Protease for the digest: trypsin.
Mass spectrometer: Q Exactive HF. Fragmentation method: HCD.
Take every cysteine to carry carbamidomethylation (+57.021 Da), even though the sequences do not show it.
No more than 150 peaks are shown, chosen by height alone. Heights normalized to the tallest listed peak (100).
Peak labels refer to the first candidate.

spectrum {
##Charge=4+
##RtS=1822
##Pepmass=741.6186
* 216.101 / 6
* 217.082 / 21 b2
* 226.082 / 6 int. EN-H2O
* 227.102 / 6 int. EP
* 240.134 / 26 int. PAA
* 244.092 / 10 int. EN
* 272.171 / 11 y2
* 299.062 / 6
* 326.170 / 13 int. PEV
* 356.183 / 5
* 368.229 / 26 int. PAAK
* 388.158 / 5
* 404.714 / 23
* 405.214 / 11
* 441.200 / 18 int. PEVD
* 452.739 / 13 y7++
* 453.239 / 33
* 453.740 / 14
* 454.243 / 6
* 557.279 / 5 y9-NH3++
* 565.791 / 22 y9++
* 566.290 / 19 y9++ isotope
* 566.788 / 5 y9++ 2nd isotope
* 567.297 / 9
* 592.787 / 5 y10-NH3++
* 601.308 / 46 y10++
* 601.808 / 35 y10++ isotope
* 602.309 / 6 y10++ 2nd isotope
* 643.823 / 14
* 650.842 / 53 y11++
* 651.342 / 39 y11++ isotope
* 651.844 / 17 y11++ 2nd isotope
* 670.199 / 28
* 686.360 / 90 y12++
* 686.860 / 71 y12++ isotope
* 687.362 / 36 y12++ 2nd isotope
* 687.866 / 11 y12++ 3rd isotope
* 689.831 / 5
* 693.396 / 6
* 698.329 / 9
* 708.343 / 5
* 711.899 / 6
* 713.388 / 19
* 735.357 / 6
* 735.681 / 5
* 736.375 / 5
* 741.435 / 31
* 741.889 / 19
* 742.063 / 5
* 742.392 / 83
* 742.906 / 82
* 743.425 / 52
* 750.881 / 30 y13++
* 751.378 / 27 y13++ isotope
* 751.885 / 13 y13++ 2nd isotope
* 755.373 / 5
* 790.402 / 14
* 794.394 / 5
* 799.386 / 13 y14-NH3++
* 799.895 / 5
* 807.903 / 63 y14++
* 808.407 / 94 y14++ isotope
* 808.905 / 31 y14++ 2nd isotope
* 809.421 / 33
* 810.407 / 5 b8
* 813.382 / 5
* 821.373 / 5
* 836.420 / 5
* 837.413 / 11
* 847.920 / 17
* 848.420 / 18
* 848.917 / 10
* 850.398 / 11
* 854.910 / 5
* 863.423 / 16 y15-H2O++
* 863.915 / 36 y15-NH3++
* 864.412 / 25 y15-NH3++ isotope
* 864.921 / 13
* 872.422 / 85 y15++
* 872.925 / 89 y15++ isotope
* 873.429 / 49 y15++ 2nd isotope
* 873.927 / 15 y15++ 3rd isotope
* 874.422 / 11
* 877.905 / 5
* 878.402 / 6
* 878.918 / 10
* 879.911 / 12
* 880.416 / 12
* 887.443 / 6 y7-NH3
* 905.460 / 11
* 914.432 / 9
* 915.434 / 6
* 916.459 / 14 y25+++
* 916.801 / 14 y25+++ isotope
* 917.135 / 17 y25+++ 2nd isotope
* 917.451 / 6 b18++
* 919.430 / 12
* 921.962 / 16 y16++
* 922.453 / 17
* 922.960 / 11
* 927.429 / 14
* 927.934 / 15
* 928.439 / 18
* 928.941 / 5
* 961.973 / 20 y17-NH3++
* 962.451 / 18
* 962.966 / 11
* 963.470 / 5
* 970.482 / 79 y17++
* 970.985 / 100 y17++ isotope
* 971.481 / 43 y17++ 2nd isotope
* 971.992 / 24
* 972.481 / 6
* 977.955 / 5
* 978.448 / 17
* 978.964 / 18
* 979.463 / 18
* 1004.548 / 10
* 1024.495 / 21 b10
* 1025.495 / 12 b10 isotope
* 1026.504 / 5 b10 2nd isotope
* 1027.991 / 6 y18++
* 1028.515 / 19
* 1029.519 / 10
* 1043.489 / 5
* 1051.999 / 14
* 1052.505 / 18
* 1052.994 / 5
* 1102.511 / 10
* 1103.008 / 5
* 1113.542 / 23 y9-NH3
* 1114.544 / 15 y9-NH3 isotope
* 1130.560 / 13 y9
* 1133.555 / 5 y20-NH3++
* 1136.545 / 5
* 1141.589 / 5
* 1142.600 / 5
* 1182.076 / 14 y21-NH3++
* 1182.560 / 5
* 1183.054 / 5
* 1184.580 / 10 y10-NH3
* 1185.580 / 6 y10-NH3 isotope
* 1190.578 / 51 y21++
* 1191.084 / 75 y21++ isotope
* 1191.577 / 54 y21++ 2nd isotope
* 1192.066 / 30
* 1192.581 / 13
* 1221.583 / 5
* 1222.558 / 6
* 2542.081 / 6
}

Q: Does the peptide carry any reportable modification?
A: No, there is none to report.

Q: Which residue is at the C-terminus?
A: It is arginine (R).

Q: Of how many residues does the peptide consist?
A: Residues: 27.

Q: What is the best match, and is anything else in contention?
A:
* SEPAAKPEVDPVENEAVAPEFTNRNPR (high)

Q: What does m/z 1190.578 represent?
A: The peak at m/z 1190.578 comes from y21++, that is, the last 21 residues (PEVDPVENEAVAPEFTNRNPR), charge 2+.

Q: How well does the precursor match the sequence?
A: The expected m/z is 741.6178, making the error +1.1 ppm.

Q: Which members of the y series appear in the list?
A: y2, y7, y9, y10, y11, y12, y13, y14, y15, y16, y17, y18, y21 and y25.

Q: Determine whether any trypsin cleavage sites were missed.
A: The peptide has 1, after R24.